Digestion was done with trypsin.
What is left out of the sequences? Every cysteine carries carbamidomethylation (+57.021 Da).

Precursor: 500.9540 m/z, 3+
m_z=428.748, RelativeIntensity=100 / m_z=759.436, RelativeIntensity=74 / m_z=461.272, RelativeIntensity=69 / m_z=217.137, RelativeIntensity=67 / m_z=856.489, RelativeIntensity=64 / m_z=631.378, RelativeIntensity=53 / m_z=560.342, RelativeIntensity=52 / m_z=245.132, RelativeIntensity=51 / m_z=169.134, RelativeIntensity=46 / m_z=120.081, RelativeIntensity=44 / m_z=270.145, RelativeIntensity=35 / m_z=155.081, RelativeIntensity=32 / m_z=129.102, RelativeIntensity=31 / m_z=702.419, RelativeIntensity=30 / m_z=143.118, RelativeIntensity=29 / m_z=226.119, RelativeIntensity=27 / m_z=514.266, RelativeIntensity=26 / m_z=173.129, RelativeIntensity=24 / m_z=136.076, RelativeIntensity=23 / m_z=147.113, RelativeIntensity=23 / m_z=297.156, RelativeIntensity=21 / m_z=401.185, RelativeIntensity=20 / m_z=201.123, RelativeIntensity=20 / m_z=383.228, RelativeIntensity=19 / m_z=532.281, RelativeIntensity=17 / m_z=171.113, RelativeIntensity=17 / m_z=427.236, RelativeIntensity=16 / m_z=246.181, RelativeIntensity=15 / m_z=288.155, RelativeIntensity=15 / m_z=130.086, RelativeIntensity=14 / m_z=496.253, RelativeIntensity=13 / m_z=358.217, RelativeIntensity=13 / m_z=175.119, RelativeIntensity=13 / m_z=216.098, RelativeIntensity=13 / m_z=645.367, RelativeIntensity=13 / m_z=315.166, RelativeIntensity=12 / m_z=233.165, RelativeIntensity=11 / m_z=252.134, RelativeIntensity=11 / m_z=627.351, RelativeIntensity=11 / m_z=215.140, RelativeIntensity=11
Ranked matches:
  IMLSSLPGAAVSQVK [99%]
Molecular formula: C66H117N17O20S
Error: +1.3 ppm
Bond coverage: 11 of 14
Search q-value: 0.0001
Neutral mass: 1499.840 Da
Residues whose order the peaks leave open: I1-M2, S12-Q13
Assigned peaks: 147.113 y1 | 246.181 y2 | 461.272 y4 | 560.342 y5 | 631.378 y6 | 702.419 y7 | 759.436 y8 | 856.489 y9 | 428.748 y9^2+ | 245.132 b2 | 358.217 b3 | 532.281 b5 | 645.367 b6 | 129.102 y1-H2O | 130.086 y1-NH3 | 427.236 b4-H2O | 514.266 b5-H2O | 627.351 b6-H2O | 217.137 a2 | 143.118 int. AV-CO | 155.081 int. PG | 171.113 int. AV | 173.129 int. LS-CO | 201.123 int. LS | 216.098 int. SQ | 226.119 int. PGA | 270.145 int. LSS-H2O | 288.155 int. LSS | 297.156 int. PGAA | 315.166 int. VSQ